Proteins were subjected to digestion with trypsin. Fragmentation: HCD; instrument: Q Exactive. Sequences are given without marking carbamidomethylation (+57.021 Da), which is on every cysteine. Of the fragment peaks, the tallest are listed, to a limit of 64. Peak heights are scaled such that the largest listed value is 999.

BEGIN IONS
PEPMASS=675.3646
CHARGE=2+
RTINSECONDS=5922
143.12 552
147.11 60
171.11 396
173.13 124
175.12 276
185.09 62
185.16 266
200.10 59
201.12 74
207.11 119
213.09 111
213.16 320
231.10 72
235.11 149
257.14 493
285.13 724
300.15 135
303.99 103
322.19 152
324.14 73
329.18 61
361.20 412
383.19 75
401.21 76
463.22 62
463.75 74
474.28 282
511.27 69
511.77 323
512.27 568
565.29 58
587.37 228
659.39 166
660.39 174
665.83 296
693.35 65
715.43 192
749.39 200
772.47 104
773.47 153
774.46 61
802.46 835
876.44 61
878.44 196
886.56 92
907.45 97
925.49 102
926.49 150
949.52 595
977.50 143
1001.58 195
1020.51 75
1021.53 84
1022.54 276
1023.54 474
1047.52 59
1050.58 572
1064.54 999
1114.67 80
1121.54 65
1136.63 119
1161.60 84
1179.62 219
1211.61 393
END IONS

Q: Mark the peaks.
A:
143.12: a2
171.11: b2
175.12: y1
300.15: b3
329.18: internal SQL
361.20: y2
383.19: b4-H2O
401.21: b4
474.28: y3
587.37: y4
715.43: y5
802.46: y6
876.44: b8
949.52: y7
1050.58: y8
1161.60: y9-H2O
1179.62: y9

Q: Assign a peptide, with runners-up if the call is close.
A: GLETFSQLIWR
P(correct): 0.99
Another precursor seems to contribute: HFSVEGQLEFR, 2+, precursor 674.84. Ions: b2 285.13, y2 322.19, y6 749.39, y7 878.44, y8 977.50, y9 1064.54, y10 1211.61